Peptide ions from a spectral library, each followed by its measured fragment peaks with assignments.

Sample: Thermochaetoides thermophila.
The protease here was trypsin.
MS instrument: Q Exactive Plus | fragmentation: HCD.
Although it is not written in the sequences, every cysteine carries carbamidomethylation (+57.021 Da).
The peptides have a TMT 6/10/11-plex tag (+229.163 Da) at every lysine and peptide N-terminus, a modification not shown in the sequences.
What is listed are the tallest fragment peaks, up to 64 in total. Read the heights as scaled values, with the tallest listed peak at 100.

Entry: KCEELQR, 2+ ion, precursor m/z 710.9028
112.087 3 imm R-NH3
113.071 2
140.407 2
140.519 3
140.631 2
155.126 3
156.123 6
157.133 3
158.129 2
159.133 3
173.149 3
173.468 11
175.119 35 y(1)
175.156 2
176.160 2
177.723 3
177.848 2
230.170 17 cleaved tag
248.181 4
303.177 4 y(2)
416.262 22 y(3)
489.278 3
503.275 10 b(4)^2+
545.304 17 y(4)
559.434 4 a(1)
559.819 8 b(5)^2+
587.428 11 b(1)
596.321 2
609.851 5
623.325 2
623.847 15 b(6)^2+
632.341 7
632.848 14
649.443 2
662.435 12
665.398 7
672.379 3
674.351 3 y(5)
680.886 29
689.893 4
690.398 6
693.880 8
701.900 9 parent-H2O^2+
702.391 95 parent-NH3^2+
834.381 11 y(6)
848.509 4 a(3)
876.502 14 b(3)
977.552 7 a(4)
1005.544 22 b(4)
1089.557 3
1118.633 8 b(5)
1135.650 3
1191.636 12
1203.636 2
1204.645 3
1205.650 3
1218.695 5
1231.638 2
1245.651 7
1246.675 33
1248.661 17
1262.673 19
1263.674 88
1264.678 100
Match probability: 0.99

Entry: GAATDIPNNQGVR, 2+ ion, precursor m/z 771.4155
112.086 4 imm R-NH3
163.059 5
173.465 38
173.474 5
175.118 16 y(1)
230.169 21 cleaved tag
248.180 10
272.171 7
287.191 8 b(1)
292.137 3
314.181 4 y(3)-NH3
326.145 5 int PNN
330.232 8 a(2)
331.210 4 y(3)
358.227 15 b(2)
364.129 4
378.531 4
394.050 4
401.270 4 a(3)
402.827 4
405.166 4
429.264 12 b(3)
429.750 4
454.200 4 int PNNQ
530.314 4 b(4)
645.275 5
645.339 100 b(5)
654.883 3
710.404 9
721.389 4
741.397 11
749.402 8
749.908 14
758.422 48 b(6)
762.410 9 parent-H2O^2+
762.901 27 parent-NH3^2+
763.401 32 parent-NH3^2+ iso1
767.375 7 y(7)-NH3
784.404 43 y(7)
880.458 8 y(8)-NH3
897.488 92 y(8)
959.473 4
969.516 7 b(8)
974.174 4
1012.516 14 y(9)
1013.507 4
1080.161 3
1080.405 4
1103.316 4
1113.558 11 y(10)
1184.599 16 y(11)
1237.805 3
1255.640 8 y(12)
1268.639 6 b(11)
1270.613 4
1312.657 14
1351.823 4
1367.688 6
1368.689 8
1383.691 8
1384.696 36
1385.699 52
1386.702 63
1400.500 4
Match probability: 0.99

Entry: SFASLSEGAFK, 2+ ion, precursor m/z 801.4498
110.071 26
173.149 9
173.471 11
175.118 10
176.159 6
183.149 6
230.169 100 cleaved tag
236.147 8
248.180 13
277.665 6
289.206 13 a(1)
291.663 20
317.201 45 b(1)
376.274 54 y(1)
427.217 6
436.275 17 a(2)
446.259 5 b(2)-H2O
454.260 20
464.269 42 b(2)
507.312 12 a(3)
523.343 38 y(2)
535.306 47 b(3)
554.326 5
582.319 26
594.386 13 y(3)
604.329 8 b(4)-H2O
622.339 54 b(4)
651.401 67 y(4)
681.387 21
707.427 15 a(5)
715.394 6
717.410 11 b(5)-H2O
735.424 41 b(5)
749.341 6
780.444 26 y(5)
786.445 10
792.445 46 parent-H2O^2+
804.442 6 b(6)-H2O
822.455 29 b(6)
862.422 7
867.476 73 y(6)
923.498 6 a(7)
933.485 10 b(7)-H2O
951.497 34 b(7)
975.503 8
980.560 26 y(7)
1008.518 26 b(8)
1051.560 8 a(9)
1067.591 43 y(8)
1079.555 35 b(9)
1103.566 5
1104.566 7
1138.628 31 y(9)
1217.641 7
1226.622 16 b(10)
1244.639 8
1285.698 22 y(10)
1372.730 21
1426.756 6
1429.757 8
1443.769 20
1444.766 51
1446.776 41
1447.775 80
Match probability: 0.99

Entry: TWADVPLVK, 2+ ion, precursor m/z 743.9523
110.071 4
120.080 4
136.075 4
159.091 2 imm W
169.097 2
173.149 4
173.471 4
175.118 2
176.159 3
188.160 3
230.113 3
230.170 39 cleaved tag
248.180 8
287.190 4
303.222 8 a(1)
331.217 23 b(1)
373.149 2 int WAD
376.275 41 y(1)
433.295 3
475.343 17 y(2)
489.301 5 a(2)
489.358 3
517.296 13 b(2)
528.353 3
531.364 2
560.338 4 a(3)
574.301 2
588.333 11 b(3)
588.424 4 y(3)
605.347 4
631.380 2
675.429 3
684.478 4
685.480 93 y(4)
702.354 4
703.360 100 b(4)
703.421 5
721.942 5
734.950 12 parent-H2O^2+
774.434 7 a(5)
784.548 40 y(5)
785.434 3
800.465 3
801.426 6
802.428 53 b(5)
805.428 6
836.378 3
884.503 2
899.478 4 b(6)
899.576 13 y(6)
914.508 2
933.522 2
935.451 2
970.612 13 y(7)
984.576 2 a(7)
997.590 2
1012.566 12 b(7)
1111.632 10 b(8)
1156.692 13 y(8)
1257.739 7
1311.761 2
1328.775 8
1329.776 20
1332.786 15
Match probability: 0.99